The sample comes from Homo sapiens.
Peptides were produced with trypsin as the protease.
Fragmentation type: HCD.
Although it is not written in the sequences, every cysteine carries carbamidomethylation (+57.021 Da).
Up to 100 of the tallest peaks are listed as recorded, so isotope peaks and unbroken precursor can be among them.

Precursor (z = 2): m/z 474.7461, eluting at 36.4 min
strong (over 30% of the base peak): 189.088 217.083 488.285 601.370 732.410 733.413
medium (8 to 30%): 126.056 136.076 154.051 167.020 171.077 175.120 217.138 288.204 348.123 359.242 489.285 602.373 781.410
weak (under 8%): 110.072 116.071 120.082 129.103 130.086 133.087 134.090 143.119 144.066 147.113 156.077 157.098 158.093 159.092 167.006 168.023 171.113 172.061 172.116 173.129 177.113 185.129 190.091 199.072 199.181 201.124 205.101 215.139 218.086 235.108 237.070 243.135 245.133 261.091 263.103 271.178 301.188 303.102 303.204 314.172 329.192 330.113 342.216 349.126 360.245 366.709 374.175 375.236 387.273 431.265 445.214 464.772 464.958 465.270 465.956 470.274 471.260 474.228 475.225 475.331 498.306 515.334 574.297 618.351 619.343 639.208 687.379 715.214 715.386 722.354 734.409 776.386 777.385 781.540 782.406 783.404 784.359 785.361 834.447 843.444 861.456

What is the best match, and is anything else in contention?
SEMIEAIR (prob. 85%)

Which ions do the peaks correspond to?
158.09 (y1-NH3), 175.12 (y1), 185.13 (int(AI)), 189.09 (a2), 190.09 (a2 13C), 199.07 (b2-H2O), 215.14 (int(IE-CO)), 217.08 (b2), 217.14 (int(MI-CO)), 218.09 (b2 13C), 243.14 (int(IE)), 245.13 (int(MI)), 261.09 (int(EM)), 271.18 (y2-NH3), 288.20 (y2), 301.19 (y5(2+)), 314.17 (int(IEA)), 330.11 (b3-H2O), 342.22 (y3-NH3), 348.12 (b3), 349.13 (b3 13C), 359.24 (y3), 360.25 (y3 13C), 366.71 (y6(2+)), 374.18 (int(EMI)), 445.21 (int(MIEA)), 470.27 (y4-H2O), 471.26 (y4-NH3), 488.29 (y4), 489.29 (y4 13C), 601.37 (y5), 602.37 (y5 13C), 715.39 (y6-NH3), 732.41 (y6), 733.41 (y6 13C), 843.44 (y7-H2O), 861.46 (y7)

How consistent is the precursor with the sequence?
Calculated m/z 474.7446 implies an error of +3.2 ppm.